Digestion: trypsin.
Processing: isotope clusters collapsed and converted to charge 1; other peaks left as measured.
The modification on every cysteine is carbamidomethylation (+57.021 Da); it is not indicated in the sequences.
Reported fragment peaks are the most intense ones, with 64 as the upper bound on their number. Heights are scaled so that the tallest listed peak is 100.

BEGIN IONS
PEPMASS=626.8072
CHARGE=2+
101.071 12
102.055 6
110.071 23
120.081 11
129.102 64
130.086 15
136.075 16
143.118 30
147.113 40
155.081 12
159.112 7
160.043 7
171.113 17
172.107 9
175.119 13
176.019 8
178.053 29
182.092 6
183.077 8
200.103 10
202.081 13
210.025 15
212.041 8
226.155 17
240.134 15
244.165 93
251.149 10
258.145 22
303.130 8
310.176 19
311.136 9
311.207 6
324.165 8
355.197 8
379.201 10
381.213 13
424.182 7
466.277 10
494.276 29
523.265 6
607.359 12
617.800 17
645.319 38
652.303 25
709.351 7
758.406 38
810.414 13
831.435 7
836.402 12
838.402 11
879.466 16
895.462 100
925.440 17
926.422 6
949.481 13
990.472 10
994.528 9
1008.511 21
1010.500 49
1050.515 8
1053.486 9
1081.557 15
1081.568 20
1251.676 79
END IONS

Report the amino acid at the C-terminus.
Lysine, symbol K.

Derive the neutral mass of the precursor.
1251.600 Da, obtained as 2 × (m/z − 1.00728).

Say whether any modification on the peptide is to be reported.
None to report.

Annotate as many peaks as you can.
y(1) = 147.11; y(2) = 310.18; y(3) = 381.21; y(7) = 810.41; y(8) = 925.44; b(2) = 200.10; y(1)-H2O = 129.10; y(1)-NH3 = 130.09; b(2)-H2O = 182.09; b(2)-NH3 = 183.08; b(3)-NH3 = 311.14; a(1) = 101.07; a(2) = 172.11; precursor-H2O++ = 617.80; immonium Y = 136.08

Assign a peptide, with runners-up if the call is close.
{"QAQDGCVLAYK": 0.90}

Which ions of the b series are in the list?
b2.